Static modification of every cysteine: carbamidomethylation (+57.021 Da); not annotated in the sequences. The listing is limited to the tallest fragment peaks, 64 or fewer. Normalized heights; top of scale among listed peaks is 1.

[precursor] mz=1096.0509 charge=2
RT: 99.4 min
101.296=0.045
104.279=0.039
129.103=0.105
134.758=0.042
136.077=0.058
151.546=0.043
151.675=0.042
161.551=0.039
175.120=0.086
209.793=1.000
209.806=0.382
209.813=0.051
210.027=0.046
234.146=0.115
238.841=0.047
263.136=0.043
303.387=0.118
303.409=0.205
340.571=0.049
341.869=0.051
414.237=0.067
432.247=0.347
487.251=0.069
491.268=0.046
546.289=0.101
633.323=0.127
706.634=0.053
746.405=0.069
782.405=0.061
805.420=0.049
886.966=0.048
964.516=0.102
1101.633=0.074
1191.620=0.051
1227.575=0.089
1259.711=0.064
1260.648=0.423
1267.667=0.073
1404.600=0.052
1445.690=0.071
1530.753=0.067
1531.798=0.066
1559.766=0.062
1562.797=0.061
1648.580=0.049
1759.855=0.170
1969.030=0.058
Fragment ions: 234.146 [y(2)] | 432.247 [y(4)] | 546.289 [y(5)] | 633.323 [y(6)] | 746.405 [y(7)] | 964.516 [y(9)] | 1259.711 [y(12)] | 886.966 [y(16)^2] | 1227.575 [b(11)] | 1445.690 [b(13)] | 1759.855 [b(16)] | 129.103 [y(1)-H2O] | 414.237 [y(4)-H2O]
Assignment: TMADNNERPVVFALSNPTSK, probability 90%
Modifications: none
Monoisotopic mass: 2190.0739 Da
Share of listed intensity explained: 28%
Bonds covered: 8 of 19
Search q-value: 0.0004
From protein: Malic enzyme (Men-b, E1JIZ4)
Location: 433-452
Protein's organism: Drosophila melanogaster
Residues whose order the peaks leave open: T1-D4, N5-R8, P9-V11, F12-A13, P17-T18, S19-K20

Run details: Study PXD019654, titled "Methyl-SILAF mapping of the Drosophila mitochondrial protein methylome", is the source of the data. The sample derives from Drosophila melanogaster. Enzymatic digestion was performed using trypsin. How were the ions fragmented? By HCD.